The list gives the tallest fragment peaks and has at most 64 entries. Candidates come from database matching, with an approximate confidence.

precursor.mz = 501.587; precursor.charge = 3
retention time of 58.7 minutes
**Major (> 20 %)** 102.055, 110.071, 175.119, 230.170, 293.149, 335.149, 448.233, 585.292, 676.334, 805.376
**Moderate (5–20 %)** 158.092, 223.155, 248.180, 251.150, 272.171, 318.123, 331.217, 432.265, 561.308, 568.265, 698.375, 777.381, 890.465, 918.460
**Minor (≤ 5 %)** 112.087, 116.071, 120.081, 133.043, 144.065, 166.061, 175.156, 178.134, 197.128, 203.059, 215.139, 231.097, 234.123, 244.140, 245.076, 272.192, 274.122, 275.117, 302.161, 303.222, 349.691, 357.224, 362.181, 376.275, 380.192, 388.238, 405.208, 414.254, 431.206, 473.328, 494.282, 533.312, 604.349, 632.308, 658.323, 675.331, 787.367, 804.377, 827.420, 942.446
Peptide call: [TMT6plex]-TTEDELHIC[Carbamidomethyl]R (prob. 99%)
Theoretical neutral mass: 1501.7398 Da | Share of listed intensity explained: 89% | Bonds covered: 9 of 9 | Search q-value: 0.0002 | From protein: Low-density lipoprotein receptor (Ldlr, P35951) | Protein positions: 833-842 | Protein's organism: Mus musculus | Precursor neutral mass: 1501.739 Da
Ions assigned:
mz,ion
102.055,E immonium
110.071,H immonium
112.087,R-17 immonium
133.043,C(cam) immonium
158.092,y1-17
175.119,y1
223.155,LH-28 internal
230.170,whole tag
231.097,TE internal
245.076,ED internal
251.150,LH internal
274.122,IC[Carbamidomethyl] internal
293.149,y4^2
303.222,a1
318.123,y2-17
331.217,b1
335.149,y2
349.691,y5^2
362.181,ELH-18 internal
380.192,ELH internal
405.208,y6-18^2
414.254,b2-18
431.206,y3-17
432.265,b2
448.233,y3
533.312,a3
561.308,b3
568.265,y4-17
585.292,y4
658.323,b4-18
676.334,b4
698.375,y5
777.381,a5
787.367,b5-18
805.376,b5
827.420,y6
890.465,a6
918.460,b6
942.446,y7

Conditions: The sample comes from Mus musculus. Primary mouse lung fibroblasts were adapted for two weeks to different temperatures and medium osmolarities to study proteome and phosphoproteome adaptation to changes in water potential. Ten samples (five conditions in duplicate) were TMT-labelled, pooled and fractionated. Conditions of this sample: material: primary lung fibroblasts; tmt channels: control, hypoosmotic, hyperosmotic, low temperature, high temperature (duplicates) mixed in one run. The enzyme used for digestion was trypsin. MS2 spectra: HCD, acquired on Q Exactive.